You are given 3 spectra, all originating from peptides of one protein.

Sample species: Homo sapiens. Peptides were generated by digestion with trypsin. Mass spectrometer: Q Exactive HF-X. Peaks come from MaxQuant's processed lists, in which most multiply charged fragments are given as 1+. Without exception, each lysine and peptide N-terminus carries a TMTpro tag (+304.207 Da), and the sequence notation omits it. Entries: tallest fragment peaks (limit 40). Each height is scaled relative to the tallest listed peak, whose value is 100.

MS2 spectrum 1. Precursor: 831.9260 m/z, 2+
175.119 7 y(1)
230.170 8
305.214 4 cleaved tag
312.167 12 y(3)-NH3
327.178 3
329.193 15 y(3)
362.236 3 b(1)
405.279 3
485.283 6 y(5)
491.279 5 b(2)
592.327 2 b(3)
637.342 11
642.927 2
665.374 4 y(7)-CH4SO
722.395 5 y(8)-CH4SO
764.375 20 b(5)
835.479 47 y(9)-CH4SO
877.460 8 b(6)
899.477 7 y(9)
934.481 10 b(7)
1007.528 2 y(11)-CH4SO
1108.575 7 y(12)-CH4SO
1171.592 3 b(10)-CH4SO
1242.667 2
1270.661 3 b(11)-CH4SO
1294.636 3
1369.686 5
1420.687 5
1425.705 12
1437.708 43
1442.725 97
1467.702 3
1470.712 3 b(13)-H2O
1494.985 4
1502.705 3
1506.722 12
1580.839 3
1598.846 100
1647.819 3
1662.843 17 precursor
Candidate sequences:
1. GETGDLGPM(+15.99)GVPGR: confident

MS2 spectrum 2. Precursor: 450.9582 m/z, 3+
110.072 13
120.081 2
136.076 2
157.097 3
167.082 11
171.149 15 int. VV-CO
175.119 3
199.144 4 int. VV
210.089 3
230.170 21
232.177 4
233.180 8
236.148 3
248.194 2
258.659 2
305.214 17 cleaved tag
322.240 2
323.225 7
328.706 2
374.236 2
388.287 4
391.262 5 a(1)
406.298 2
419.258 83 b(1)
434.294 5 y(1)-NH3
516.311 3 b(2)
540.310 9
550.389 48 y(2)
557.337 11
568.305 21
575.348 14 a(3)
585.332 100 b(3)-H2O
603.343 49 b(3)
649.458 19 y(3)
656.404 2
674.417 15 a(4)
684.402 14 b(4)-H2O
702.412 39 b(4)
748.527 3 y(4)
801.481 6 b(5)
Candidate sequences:
1. NPSVVVK: fairly confident

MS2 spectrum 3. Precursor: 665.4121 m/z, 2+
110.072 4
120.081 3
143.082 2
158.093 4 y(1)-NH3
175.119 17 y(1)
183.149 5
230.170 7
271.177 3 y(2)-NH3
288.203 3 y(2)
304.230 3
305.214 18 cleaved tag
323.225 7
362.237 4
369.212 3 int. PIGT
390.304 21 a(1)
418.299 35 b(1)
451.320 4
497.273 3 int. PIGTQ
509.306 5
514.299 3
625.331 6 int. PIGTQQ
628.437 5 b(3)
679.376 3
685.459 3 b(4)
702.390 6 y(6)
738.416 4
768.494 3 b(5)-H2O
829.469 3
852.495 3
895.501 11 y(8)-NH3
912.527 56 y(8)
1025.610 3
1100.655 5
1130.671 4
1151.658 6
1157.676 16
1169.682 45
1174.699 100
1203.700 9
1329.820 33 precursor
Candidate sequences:
1. LPIGTQQIR: confident

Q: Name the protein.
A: Collagen alpha-3(VI) chain (COL6A3, P12111).